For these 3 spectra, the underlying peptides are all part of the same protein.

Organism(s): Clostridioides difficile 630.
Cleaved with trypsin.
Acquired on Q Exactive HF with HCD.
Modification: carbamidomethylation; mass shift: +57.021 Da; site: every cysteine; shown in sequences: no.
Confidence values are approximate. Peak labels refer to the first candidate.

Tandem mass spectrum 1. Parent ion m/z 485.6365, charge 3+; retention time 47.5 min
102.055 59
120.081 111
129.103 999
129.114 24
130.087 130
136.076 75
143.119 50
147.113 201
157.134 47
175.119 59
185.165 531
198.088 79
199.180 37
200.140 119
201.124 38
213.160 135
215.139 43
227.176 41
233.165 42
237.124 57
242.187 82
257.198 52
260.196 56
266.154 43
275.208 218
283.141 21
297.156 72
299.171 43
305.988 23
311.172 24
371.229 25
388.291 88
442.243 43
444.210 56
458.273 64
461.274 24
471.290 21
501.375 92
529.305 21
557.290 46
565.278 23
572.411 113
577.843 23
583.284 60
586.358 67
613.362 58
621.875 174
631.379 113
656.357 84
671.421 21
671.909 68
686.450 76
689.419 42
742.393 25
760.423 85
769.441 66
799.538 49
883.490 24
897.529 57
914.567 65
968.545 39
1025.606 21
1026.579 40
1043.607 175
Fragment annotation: y1 (147.113) | y2 (275.208) | y3 (388.291) | y4 (501.375) | y5 (572.411) | y6 (686.450) | y7 (799.538) | y8 (914.567) | y9 (1043.607) | y10^2 (586.358) | y11^2 (621.875) | b2 (213.160) | b6 (656.357) | b7 (769.441) | b8 (883.490) | b8^2 (442.243) | y1-H2O (129.103) | y1-NH3 (130.087) | y2-H2O (257.198) | y8-NH3 (897.529) | y9-H2O (1025.606) | y9-NH3 (1026.579) | y10-NH3^2 (577.843) | y11-NH3^2 (613.362) | a2 (185.165) | int LI-CO (199.180) | int AK (200.140) | int LI (227.176) | int IK (242.187) | int LNA (299.171) | int AKED (444.210) | E immonium (102.055)
Ranking: {"LVAKEDLNALIKK": "very strong, 99%"}

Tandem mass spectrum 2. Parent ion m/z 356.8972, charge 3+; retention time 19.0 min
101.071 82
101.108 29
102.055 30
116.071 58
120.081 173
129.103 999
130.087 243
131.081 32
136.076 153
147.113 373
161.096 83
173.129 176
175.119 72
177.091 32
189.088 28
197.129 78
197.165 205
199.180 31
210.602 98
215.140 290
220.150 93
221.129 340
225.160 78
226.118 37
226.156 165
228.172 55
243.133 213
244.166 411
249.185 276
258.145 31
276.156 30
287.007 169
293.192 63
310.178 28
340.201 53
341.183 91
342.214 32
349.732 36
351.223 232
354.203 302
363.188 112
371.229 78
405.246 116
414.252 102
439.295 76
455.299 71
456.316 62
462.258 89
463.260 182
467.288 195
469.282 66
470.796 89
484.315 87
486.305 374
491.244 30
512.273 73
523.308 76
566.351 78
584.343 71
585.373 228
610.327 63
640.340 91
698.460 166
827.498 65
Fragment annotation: y1 (147.113) | y2 (244.166) | y4 (486.305) | y5 (585.373) | y5^2 (293.192) | y6 (698.460) | y6^2 (349.732) | y7 (827.498) | y7^2 (414.252) | y8^2 (470.796) | b3 (371.229) | b4 (484.315) | y1-H2O (129.103) | y1-NH3 (130.087) | y2-H2O (226.156) | y3-H2O (340.201) | y3-NH3 (341.183) | y4-NH3 (469.282) | y7-H2O^2 (405.246) | b2-NH3 (225.160) | b3-NH3 (354.203) | b4-NH3 (467.288) | b5-NH3 (566.351) | a1 (101.108) | a4 (456.316) | prec-NH3^3 (351.223) | int IE-CO (215.140) | int VK (228.172) | int IE (243.133) | int VKN (342.214) | int IVKN (455.299) | E immonium (102.055)
Ranking: {"KIEIVKNPK": "very strong, 99%"}

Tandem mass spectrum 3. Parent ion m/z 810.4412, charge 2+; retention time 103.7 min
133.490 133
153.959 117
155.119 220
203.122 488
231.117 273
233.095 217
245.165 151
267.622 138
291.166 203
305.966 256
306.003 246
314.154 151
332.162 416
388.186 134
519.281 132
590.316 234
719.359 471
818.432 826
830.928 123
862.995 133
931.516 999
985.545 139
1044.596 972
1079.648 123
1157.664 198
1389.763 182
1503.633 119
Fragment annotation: y3 (291.166) | y5 (519.281) | y6 (590.316) | y7 (719.359) | y8 (818.432) | y9 (931.516) | y10 (1044.596) | y11 (1157.664) | y13 (1389.763) | b2 (231.117) | b3 (332.162) | y4-H2O (388.186) | b3-H2O (314.154) | a2 (203.122) | int MT (233.095)
Ranking: {"VMTMLLIVEALDSGK": "very strong, 99%"}

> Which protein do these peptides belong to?
serine-type D-Ala-D-Ala carboxypeptidase (dacF, Q18BF4).

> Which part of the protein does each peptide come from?
VMTMLLIVEALDSGK (69-83), LVAKEDLNALIKK (309-321), KIEIVKNPK (330-338).

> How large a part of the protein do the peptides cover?
Together they cover 37 out of 387 residues (10%).